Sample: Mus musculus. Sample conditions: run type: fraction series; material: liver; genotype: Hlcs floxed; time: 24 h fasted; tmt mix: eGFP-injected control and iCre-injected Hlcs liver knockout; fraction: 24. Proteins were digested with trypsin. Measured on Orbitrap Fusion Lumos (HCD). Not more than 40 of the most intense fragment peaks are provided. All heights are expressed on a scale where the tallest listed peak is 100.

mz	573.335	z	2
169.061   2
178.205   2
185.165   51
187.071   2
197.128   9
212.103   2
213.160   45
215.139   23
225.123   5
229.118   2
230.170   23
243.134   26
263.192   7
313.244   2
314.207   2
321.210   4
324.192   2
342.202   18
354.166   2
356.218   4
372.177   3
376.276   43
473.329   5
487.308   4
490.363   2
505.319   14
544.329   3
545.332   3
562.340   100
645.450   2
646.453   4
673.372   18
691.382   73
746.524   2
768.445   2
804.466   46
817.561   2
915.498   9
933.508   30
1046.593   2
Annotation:
y1 +K[TMT6plex] 376.276
y2 +E 505.319
y3 +G 562.340
y4 +E 691.382
y5 +L 804.466
y6 +E 933.508
y7 +L 1046.593
b2 +VL 213.160
b3 +E 342.202
y2-H2O 487.308
y3-H2O 544.329
y4-H2O 673.372
y6-H2O 915.498
b3-H2O 324.192
a2 185.165
a3 314.207
int. EG-H2O 169.061
int. EG 187.071
int. LE-CO 215.139
int. LE-H2O 225.123
int. LE 243.134
int. ELE-H2O 354.166
int. LEL 356.218
int. ELE 372.177
whole tag 230.170
First choice: VLELEGEK[TMT6plex] [99%]
Molecular formula: C48[13C]4H89N10[15N]O17; Calculated mass: 1144.6542 Da; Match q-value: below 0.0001